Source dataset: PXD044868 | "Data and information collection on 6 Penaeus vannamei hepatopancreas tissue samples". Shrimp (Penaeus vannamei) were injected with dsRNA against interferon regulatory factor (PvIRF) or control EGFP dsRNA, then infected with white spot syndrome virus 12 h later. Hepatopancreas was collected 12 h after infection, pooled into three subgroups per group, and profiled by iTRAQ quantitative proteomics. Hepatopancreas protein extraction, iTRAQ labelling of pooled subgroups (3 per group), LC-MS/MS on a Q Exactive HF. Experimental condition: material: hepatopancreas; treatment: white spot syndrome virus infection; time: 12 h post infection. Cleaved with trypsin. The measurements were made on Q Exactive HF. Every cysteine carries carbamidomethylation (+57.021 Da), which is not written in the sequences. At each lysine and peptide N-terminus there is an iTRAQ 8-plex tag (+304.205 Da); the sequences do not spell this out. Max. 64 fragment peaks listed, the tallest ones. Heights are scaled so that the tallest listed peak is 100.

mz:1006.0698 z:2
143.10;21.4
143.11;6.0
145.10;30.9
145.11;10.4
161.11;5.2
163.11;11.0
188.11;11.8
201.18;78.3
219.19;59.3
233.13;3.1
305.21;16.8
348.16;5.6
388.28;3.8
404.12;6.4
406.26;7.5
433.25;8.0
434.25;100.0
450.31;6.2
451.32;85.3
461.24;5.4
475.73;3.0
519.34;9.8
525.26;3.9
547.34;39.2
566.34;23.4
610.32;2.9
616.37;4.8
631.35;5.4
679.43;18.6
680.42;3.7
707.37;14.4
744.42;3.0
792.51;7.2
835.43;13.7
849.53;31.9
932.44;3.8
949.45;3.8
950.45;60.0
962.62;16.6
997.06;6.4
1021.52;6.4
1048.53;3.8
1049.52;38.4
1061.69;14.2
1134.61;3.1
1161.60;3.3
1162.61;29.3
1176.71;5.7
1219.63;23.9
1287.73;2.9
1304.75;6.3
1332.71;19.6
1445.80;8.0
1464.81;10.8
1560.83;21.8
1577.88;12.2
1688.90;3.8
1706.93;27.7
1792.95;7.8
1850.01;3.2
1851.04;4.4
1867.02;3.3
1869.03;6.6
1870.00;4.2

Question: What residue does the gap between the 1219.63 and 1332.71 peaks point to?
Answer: The gap comes to 113.08. The residue that fits is leucine or isoleucine (L/I), residue mass 113.08.

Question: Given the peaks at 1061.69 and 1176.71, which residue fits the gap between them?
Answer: The observed gap, 115.02, agrees with the residue mass of aspartate (D), 115.03.

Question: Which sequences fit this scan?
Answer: EICQDVLGLLDK, near certain

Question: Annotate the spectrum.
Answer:
b1	434.25
y1	451.32
b5	950.45
b2	547.34
b6	1049.52
y5	849.53
b7	1162.61
b8	1219.63
y2	566.34
b11	1560.83
b9	1332.71
y3	679.43
whole tag	305.21
y6	962.62
b3	707.37
y7	1061.69
b4	835.43
y11	1577.88
y10	1464.81
a2	519.34
b10	1445.80
a1	406.26
y4	792.51
p-H2O^2	997.06
internal CQD	404.12
a6	1021.52
y8	1176.71
b5-H2O	932.44
a7	1134.61
y9-NH3	1287.73

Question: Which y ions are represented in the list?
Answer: y1, y2, y3, y4, y5, y6, y7, y8, y10 and y11.

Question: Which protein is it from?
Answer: 14-3-3 protein zeta (C7M84_000361, A0A423TWV0), residues 93 to 104; number of other genes with the same peptide: 1.

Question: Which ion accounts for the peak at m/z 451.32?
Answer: Identity of m/z 451.32: y1 - the last residue (K), charge 1+.